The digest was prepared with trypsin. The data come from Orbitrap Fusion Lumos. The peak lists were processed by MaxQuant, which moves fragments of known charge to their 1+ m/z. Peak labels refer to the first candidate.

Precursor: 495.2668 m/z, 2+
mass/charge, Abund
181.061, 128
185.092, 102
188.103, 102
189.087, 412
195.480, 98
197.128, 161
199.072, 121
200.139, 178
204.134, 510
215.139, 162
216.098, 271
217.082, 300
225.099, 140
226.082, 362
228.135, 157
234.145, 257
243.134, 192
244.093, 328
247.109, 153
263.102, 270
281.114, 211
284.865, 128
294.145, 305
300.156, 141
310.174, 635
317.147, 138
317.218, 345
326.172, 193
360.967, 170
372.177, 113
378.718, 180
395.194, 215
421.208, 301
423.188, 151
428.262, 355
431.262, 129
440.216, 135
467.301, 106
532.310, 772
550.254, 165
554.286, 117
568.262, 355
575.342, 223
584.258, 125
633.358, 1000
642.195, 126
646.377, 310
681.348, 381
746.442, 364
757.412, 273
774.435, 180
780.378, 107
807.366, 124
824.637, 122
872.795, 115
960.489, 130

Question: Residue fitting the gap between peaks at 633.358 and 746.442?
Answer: For a gap of 113.084, the match is leucine or isoleucine (L/I), with residue mass 113.084.

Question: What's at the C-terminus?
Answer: Lysine, i.e. K.

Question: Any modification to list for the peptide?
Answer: Modifications to report: none.

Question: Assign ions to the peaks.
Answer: 204.134: y2+ +GK, 317.218: y3+ +I, 431.262: y4+ +N, 532.310: y5+ +T, 633.358: y6+ +T, 746.442: y7+ +L, 244.093: b2+ +EN, 226.082: b2-H2O+, 440.216: b4-H2O+, 216.098: a2+, 317.147: int TTN

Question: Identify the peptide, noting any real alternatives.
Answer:
  ENLTTNIGK | near certain, 99%